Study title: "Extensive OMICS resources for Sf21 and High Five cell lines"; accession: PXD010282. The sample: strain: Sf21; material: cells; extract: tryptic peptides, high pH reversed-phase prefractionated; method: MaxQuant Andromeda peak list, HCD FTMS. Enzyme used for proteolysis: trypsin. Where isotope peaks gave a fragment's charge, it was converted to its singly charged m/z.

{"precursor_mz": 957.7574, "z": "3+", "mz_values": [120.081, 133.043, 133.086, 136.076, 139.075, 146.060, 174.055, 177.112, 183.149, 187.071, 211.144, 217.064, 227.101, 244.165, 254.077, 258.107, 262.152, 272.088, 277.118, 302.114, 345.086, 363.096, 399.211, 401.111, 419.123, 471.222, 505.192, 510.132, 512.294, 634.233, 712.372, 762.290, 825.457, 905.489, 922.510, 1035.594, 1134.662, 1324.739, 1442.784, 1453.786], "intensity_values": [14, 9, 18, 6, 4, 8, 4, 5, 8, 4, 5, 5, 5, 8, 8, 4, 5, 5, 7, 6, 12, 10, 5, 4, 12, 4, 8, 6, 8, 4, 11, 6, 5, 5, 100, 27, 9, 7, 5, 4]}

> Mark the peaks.
262.152: y(2), 399.211: y(3), 512.294: y(4), 712.372: y(6), 825.457: y(7), 922.510: y(8), 1035.594: y(9), 1134.662: y(10), 1324.739: y(11), 1453.786: y(12), 363.096: b(3), 510.132: b(4), 905.489: y(8)-NH3, 345.086: b(3)-H2O, 183.149: int IP-CO, 211.144: int IP, 227.101: int PE, 258.107: int EQ, 277.118: int FE, 505.192: int PEYD, 634.233: int PEYDE, 762.290: int PEYDEQ, 120.081: immonium F, 133.043: immonium C(cam), 136.076: immonium Y

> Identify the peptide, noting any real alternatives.
DSC[+57.0215]M[+15.9949]PEYDEQFEW[+3.9949]VIPLAELHSR
Match confidence: 90%

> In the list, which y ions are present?
y2, y3, y4, y6, y7, y8, y9, y10, y11 and y12.

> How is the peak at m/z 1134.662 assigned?
Identity of m/z 1134.662: y(10) - the last 10 residues (VIPLAELHSR), charge 1+.

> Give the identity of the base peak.
The annotation at m/z 922.510 is y(8), which stands for the last 8 residues (PLAELHSR), charge 1+.